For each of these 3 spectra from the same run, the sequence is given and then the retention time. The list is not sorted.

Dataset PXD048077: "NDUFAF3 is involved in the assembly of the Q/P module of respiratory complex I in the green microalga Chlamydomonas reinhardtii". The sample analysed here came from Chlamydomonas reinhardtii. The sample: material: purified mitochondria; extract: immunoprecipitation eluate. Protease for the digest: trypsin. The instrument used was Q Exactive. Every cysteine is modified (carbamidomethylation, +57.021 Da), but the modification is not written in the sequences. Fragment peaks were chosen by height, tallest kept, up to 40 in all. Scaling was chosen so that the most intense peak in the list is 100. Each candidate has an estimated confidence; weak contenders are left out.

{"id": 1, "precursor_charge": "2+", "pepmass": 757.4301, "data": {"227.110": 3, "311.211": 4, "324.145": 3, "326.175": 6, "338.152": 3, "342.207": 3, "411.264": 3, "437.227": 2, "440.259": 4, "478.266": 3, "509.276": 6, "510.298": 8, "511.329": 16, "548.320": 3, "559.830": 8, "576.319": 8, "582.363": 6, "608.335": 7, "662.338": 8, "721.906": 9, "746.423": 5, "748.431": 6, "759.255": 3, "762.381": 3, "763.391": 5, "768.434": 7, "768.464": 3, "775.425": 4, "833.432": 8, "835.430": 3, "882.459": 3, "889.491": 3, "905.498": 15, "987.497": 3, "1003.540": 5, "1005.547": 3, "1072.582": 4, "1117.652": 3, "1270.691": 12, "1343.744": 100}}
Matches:
1) AVPEVIHWAPGLPK (confidence 0.99)
Labelled peaks: int(HW) (324.145) | int(IHW) (437.227) | b5-H2O (478.266) | y5 (511.329) | y6 (582.363) | y13^2+ (721.906) | b7 (746.423) | prec-H2O^2+ (748.431) | y7 (768.434) | y8 (905.498) | b9 (1003.540) | y10 (1117.652) | b12 (1270.691) | y12 (1343.744)
tR = 58.6 min

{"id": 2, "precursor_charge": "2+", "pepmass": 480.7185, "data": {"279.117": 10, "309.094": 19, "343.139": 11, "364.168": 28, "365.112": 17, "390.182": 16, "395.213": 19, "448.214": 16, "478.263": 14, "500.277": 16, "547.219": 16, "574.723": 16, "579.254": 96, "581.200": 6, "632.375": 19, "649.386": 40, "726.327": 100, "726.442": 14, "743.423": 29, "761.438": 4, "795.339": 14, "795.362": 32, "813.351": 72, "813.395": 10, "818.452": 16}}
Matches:
1) FSFMAN[Deamidated]SR (confidence 0.85)
2) something else (confidence 0.15)
Labelled peaks: int(FM) (279.117) | b3-H2O (364.168) | y4 (448.214) | y5 (579.254) | y6 (726.327) | y7-H2O (795.339) | y7 (813.351)
tR = 35.2 min

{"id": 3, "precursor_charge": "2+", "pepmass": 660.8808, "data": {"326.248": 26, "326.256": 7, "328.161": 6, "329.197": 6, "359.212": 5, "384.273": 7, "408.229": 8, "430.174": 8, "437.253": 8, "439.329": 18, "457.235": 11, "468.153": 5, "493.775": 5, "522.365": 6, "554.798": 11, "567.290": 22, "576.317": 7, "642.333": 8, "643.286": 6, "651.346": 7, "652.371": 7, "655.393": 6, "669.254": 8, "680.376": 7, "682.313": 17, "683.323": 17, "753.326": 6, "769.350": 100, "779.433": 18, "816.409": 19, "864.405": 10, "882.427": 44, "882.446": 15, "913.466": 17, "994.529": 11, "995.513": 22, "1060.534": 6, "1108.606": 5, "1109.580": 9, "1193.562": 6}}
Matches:
1) VLLIISN[Deamidated]SAAYR (confidence 0.99)
Labelled peaks: b3 (326.248) | b4 (439.329) | y10^2+ (554.798) | y5 (567.290) | prec-NH3^2+ (652.371) | y6 (682.313) | y7 (769.350) | y8-H2O (864.405) | y8 (882.427) | y9 (995.513) | y10 (1108.606)
tR = 55.2 min